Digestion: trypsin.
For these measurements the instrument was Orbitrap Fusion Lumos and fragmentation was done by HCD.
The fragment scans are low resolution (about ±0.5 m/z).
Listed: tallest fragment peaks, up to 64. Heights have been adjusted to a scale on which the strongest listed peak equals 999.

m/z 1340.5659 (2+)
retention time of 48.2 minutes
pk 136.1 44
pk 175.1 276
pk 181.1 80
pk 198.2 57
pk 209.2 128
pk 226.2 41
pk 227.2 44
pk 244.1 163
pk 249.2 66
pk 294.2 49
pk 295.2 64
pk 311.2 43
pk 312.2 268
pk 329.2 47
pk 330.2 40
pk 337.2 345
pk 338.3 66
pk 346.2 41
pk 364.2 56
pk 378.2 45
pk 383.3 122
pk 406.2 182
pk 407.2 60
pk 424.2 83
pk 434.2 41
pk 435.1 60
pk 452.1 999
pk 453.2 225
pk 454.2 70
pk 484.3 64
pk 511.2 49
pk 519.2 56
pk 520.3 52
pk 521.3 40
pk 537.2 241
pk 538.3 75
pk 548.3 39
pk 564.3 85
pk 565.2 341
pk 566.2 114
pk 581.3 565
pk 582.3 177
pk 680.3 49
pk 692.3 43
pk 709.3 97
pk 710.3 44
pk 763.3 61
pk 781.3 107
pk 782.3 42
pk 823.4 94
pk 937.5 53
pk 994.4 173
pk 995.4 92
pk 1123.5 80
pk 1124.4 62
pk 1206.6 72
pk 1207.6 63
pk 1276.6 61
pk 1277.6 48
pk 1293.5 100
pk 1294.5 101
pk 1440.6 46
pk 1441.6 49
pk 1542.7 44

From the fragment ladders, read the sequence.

In neutral form, the 2+ precursor at m/z 1340.5659 has a mass of 2679.117 Da.

y series, C-terminal end first, starting from the mass of water plus a proton (19.018):
y1 175.1: +156.1 = R
y2 312.2: +137.1 = H
y3 383.3: +71.1 = A
y4 484.3: +101.0 = T
y5 581.3: +97.0 = P
y6 709.3: +128.0 = K/Q
y7 823.4: +114.1 = N
y8 937.5: +114.1 = N
y9 994.4: +56.9 = G
y10 1123.5: +129.1 = E
End of the y ladder to MH+: 1556.6 = a gap that this step does not resolve

b ions, from the N-terminus, starting at a proton (1.007):
b2 209.2: +208.2 = a gap consistent with A + H
b3 337.2: +128.0 = K/Q
b4 452.1: +114.9 = D
b5 565.2: +113.1 = L/I
b6 680.3: +115.1 = D
b7 781.3: +101.0 = T

The complement of y 1123.5 lies 776.3 from b 781.3: a gap that this step does not resolve

The steps fix [208.2](K/Q)DLDT[776.3]EGNN(K/Q)PTAHR, where a mass stands for residues that they leave open. L = Leu or Ile.

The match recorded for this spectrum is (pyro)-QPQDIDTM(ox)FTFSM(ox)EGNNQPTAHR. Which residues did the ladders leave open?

(pyro)-QP accounts for the 208.2 gap (calc. 208.085).
M(ox)FTFSM(ox) accounts for the 776.3 gap (calc. 776.287).
Its calculated mass is 2679.133 Da, and the precursor gives 2679.117.

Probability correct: 0.90
Assigned peaks:
175.1	y1
312.2	y2
383.3	y3
484.3	y4
581.3	y5
709.3	y6
823.4	y7
937.5	y8
994.4	y9
1123.5	y10
209.2	b2
337.2	b3
452.1	b4
565.2	b5
680.3	b6
781.3	b7
294.2	y2-H2O
295.2	y2-NH3
564.3	y5-NH3
692.3	y6-NH3
434.2	b4-H2O
435.1	b4-NH3
548.3	b5-NH3
763.3	b7-H2O
181.1	a2
424.2	a4
537.2	a5
453.2	b4 isotope
566.2	b5 isotope
582.3	y5 isotope
710.3	y6 isotope
782.3	b7 isotope
995.4	y9 isotope
1124.4	y10 isotope